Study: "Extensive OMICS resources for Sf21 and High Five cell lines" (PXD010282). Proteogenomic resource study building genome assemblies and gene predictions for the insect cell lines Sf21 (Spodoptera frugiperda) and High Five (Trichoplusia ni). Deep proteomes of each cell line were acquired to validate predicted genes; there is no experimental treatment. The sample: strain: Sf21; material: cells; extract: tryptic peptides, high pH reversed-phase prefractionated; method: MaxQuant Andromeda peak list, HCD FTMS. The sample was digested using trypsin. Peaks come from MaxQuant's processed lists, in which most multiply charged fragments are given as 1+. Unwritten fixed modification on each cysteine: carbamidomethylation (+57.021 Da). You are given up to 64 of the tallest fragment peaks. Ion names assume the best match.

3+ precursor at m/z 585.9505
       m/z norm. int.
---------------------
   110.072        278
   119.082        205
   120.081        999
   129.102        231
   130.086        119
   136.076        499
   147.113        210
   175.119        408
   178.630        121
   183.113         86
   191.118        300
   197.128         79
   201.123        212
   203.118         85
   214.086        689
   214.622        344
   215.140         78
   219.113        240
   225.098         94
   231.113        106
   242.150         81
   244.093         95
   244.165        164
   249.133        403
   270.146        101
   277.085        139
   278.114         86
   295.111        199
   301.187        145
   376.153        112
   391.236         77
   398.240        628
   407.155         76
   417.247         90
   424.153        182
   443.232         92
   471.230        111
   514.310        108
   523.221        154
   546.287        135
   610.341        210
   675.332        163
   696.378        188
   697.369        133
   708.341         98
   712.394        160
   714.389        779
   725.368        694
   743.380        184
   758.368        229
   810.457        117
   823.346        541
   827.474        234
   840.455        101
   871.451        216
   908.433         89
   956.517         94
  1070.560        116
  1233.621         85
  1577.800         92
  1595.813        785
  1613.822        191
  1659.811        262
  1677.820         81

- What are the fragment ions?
  120.081 (F immonium), 714.389 (y6), 136.076 (Y immonium), 827.474 (y7), 129.102 (y1-H2O), 147.113 (y1), 295.111 (b2), 696.378 (y6-H2O), 424.153 (b3), 244.165 (y2), 523.221 (b4), 697.369 (y6-NH3), 130.086 (y1-NH3), 1070.560 (y9), 376.153 (internal M[+15.9949]EV), 471.230 (internal EANR), 514.310 (y4), 231.113 (b2-CH4SO), 956.517 (y8), 1233.621 (y10), 407.155 (internal YNE)

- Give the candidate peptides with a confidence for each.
  #1 FM[+15.9949]EVYNEIEANRPK (secure, 99%)

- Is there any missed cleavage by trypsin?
  None.